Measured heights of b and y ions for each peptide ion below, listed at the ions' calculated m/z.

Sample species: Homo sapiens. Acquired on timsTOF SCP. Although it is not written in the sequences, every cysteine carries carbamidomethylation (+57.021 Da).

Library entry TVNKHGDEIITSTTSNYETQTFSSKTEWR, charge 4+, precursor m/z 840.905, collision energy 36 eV
201.123(11) <b2>
315.166(15) <b3>
360.195(13) <y5^2>
361.198(26) <y2>
376.688(27) <b7^2>
441.209(33) <b8^2>
443.261(19) <b4>
447.227(23) <y7^2>
490.241(9) <y3>
497.751(100) <b9^2>
520.762(31) <y8^2>
554.293(63) <b10^2>
571.285(11) <y9^2>
580.320(4) <b5>
591.289(27) <y4>
604.817(83) <b11^2>
635.315(13) <y10^2>
637.342(16) <b6>
648.333(34) <b12^2>
685.839(37) <y11^2>
698.857(22) <b13^2>
719.383(10) <y5>
749.381(23) <b14^2>
750.360(13) <y12^2>
752.369(12) <b7>
792.897(22) <b15^2>
806.416(23) <y6>
831.892(21) <y13^2>
849.918(23) <b16^2>
881.411(44) <b8>
888.913(28) <y14^2>
893.448(22) <y7>
931.450(14) <b17^2>
932.429(14) <y15^2>
982.953(38) <y16^2>
994.495(54) <b9>
995.971(12) <b18^2>
1033.477(23) <y17^2>
1040.516(21) <y8>
1046.495(9) <b19^2>
1076.993(54) <y18^2>
1107.579(29) <b10>
1110.524(2) <b20^2>
1127.517(66) <y19^2>
1141.564(16) <y9>
1184.059(10) <y20^2>
1208.627(4) <b11>
1234.582(4) <b22^2>
1240.601(8) <y21^2>
1269.622(12) <y10>
1370.670(5) <y11>
1391.146(4) <y24^2>
1499.713(8) <y12>
1500.707(2) <b27^2>

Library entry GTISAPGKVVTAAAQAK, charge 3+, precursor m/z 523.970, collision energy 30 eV
272.160(59) <b3>
346.208(52) <y3>
359.193(43) <b4>
417.246(72) <y4>
430.230(21) <b5>
488.283(100) <y5>
493.803(63) <y10^2>
522.314(61) <y11^2>
559.320(65) <y6>
570.840(74) <y12^2>
577.332(76) <b13^2>
606.359(58) <y13^2>
649.875(54) <y14^2>
660.367(80) <y7>
706.417(57) <y15^2>
759.436(44) <y8>
811.467(8) <b9>
858.504(41) <y9>
986.599(25) <y10>
1043.621(34) <y11>

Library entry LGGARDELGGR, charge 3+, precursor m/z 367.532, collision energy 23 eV
289.162(38) <y3>
401.712(38) <y7^2>
402.246(43) <y4>
437.230(36) <y8^2>
465.741(44) <y9^2>
494.252(100) <y10^2>
531.289(14) <y5>
646.315(34) <y6>
699.342(22) <b7>

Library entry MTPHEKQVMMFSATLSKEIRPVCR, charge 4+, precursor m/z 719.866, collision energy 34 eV
233.095(40) <b2>
400.732(34) <y6^2>
426.705(46) <b7^2>
465.253(23) <y7^2>
467.207(25) <b4>
476.239(12) <b8^2>
529.300(25) <y8^2>
531.271(36) <y4>
541.760(11) <b9^2>
572.816(22) <y9^2>
596.250(32) <b5>
607.280(43) <b10^2>
629.358(36) <y10^2>
679.882(39) <y11^2>
680.814(28) <b11^2>
715.401(34) <y12^2>
724.330(18) <b12^2>
724.345(24) <b6>
758.917(100) <y13^2>
759.849(39) <b13^2>
800.456(15) <y6>
810.373(5) <b14^2>
832.451(29) <y14^2>
852.403(25) <b7>
897.971(46) <y15^2>
929.499(10) <y7>
951.472(33) <b8>
963.492(19) <y16^2>
1013.026(32) <y17^2>
1082.512(18) <b9>
1447.653(30) <b12>

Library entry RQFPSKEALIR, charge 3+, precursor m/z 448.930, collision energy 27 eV
285.167(32) <b2>
308.664(76) <b5^2>
401.287(54) <y3>
432.235(100) <b3>
472.324(40) <y4>
529.288(25) <b4>
594.840(39) <y10^2>
601.367(34) <y5>
616.320(16) <b5>
729.462(40) <y6>
744.415(36) <b6>
816.494(33) <y7>

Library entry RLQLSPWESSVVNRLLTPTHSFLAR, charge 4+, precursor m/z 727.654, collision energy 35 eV
270.192(71) <b2>
348.214(98) <b6^2>
359.240(17) <y3>
365.703(57) <y6^2>
398.251(64) <b3>
416.227(44) <y7^2>
441.253(19) <b7^2>
464.754(62) <y8^2>
505.775(34) <b8^2>
506.309(100) <y4>
511.335(57) <b4>
515.277(80) <y9^2>
593.341(55) <y5>
598.367(35) <b5>
642.341(7) <b11^2>
691.875(89) <b12^2>
695.420(15) <b6>
730.399(39) <y6>
763.434(59) <y13^2>
812.968(56) <y14^2>
831.447(38) <y7>
862.502(50) <y15^2>
881.499(69) <b7>
883.489(29) <b15^2>
906.018(59) <y16^2>
928.500(39) <y8>
940.031(46) <b16^2>
949.534(50) <y17^2>
990.555(28) <b17^2>
1010.542(26) <b8>
1014.055(9) <y18^2>
1029.548(8) <y9>

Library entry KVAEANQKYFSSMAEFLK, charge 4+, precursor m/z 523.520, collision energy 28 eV
260.197(86) <y2>
407.265(94) <y3>
413.212(18) <y7^2>
428.250(80) <b4>
435.246(100) <b8^2>
499.287(45) <b5>
516.777(71) <b9^2>
536.308(73) <y4>
590.311(47) <b10^2>
607.345(77) <y5>
613.330(28) <b6>
738.385(20) <y6>
741.389(62) <b7>
742.864(19) <b13^2>
825.417(20) <y7>
869.484(50) <b8>
1032.547(8) <b9>

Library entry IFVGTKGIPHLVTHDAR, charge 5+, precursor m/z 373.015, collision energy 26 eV
246.156(100) <y2>
457.279(91) <b9^2>
498.242(69) <y4>
599.290(90) <y5>
698.358(38) <y6>
811.442(64) <y7>

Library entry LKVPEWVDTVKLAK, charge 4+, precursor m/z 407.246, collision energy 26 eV
218.150(66) <y2>
331.234(54) <y3>
341.255(100) <b3>
387.740(72) <y7^2>
459.329(36) <y4>
558.397(21) <y5>
567.350(43) <b5>
659.445(64) <y6>
753.429(33) <b6>
774.472(19) <y7>
873.540(44) <y8>